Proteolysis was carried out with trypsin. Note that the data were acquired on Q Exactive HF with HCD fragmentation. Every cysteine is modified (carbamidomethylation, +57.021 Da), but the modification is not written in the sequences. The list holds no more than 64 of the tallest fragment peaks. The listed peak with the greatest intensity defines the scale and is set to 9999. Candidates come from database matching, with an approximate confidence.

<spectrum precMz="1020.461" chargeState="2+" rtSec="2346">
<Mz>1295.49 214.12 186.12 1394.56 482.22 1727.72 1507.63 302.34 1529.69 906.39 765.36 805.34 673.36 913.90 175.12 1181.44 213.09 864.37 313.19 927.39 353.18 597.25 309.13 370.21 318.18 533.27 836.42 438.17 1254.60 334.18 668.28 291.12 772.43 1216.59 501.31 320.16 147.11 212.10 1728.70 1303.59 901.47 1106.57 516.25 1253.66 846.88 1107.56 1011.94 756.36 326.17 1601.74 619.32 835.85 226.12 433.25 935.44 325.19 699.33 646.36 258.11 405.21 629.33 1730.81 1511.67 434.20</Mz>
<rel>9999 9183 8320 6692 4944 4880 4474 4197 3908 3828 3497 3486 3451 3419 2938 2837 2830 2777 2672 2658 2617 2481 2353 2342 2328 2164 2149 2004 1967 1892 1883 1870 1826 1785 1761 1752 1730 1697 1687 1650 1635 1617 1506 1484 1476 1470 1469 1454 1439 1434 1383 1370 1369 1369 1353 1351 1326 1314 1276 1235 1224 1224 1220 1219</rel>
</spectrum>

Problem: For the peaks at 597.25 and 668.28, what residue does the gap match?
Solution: They sit 71.03 apart, and that matches alanine (A) (residue mass 71.04).

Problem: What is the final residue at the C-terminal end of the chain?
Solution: Arginine [R].

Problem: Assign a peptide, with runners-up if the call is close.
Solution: {"NVVGYLVNCDTHADFCR": "99%"}

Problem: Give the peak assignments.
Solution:
ion	m/z
y1	175.12
a2	186.12
b2	214.12
b3	313.19
VGY internal	320.16
GYL internal	334.18
b4-NH3	353.18
b4	370.21
y3	482.22
b5-NH3	516.25
b5	533.27
y4	597.25
b6-NH3	629.33
b6	646.36
y5	668.28
y6	805.34
y14 2+	864.37
y7	906.39
y15 2+	913.90
precursor-NH3 2+	1011.94
y9	1181.44
y10	1295.49
y11	1394.56
y12	1507.63
y14	1727.72

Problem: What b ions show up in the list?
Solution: b2, b3, b4, b5 and b6.

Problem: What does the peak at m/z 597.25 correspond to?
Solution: The peak at m/z 597.25 is the ion y4, which here means the last 4 residues (DFCR), charge 1+.